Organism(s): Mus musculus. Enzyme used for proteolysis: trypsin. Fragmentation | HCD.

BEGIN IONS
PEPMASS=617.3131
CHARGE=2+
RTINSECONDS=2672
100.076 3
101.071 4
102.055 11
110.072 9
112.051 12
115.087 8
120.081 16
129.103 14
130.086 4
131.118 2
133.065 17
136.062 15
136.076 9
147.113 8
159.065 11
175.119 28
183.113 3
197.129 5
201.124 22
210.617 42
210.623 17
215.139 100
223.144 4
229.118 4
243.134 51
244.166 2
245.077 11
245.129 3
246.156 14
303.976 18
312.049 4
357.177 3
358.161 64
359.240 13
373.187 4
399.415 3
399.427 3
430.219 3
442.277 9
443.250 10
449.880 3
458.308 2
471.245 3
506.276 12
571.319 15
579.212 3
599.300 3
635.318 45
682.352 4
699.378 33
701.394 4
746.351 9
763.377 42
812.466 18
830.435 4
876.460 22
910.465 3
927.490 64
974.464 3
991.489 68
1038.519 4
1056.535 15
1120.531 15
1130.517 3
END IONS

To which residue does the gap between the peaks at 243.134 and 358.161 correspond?
They sit 115.027 apart, and that matches aspartate (D) (residue mass 115.027).

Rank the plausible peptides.
LEDLQEM(+15.99)LAR (firm)

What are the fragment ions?
| m/z | ion |
|---|---|
| 175.12 | y_1 |
| 246.16 | y_2 |
| 359.24 | y_3 |
| 506.28 | y_4 |
| 635.32 | y_5 |
| 763.38 | y_6 |
| 876.46 | y_7 |
| 991.49 | y_8 |
| 1120.53 | y_9 |
| 243.13 | b_2 |
| 358.16 | b_3 |
| 471.25 | b_4 |
| 599.30 | b_5 |
| 442.28 | y_4-64 |
| 571.32 | y_5-64 |
| 699.38 | y_6-64 |
| 746.35 | y_6-17 |
| 373.19 | y_6-18^2+ |
| 812.47 | y_7-64 |
| 430.22 | y_7-17^2+ |
| 927.49 | y_8-64 |
| 974.46 | y_8-17 |
| 1056.54 | y_9-64 |
| 215.14 | a_2 |
| 443.25 | a_4 |
| 201.12 | internal-DL-28 |
| 229.12 | internal-DL |
| 245.08 | internal-ED |
| 357.18 | internal-DLQ |
| 101.07 | Q immonium |
| 102.06 | E immonium |

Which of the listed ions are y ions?
y1, y2, y3, y4, y5, y6, y7, y8 and y9.

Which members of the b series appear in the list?
b2, b3, b4 and b5.

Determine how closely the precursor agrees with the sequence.
The calculated m/z equals 617.3108; accordingly, the error equals +3.7 ppm.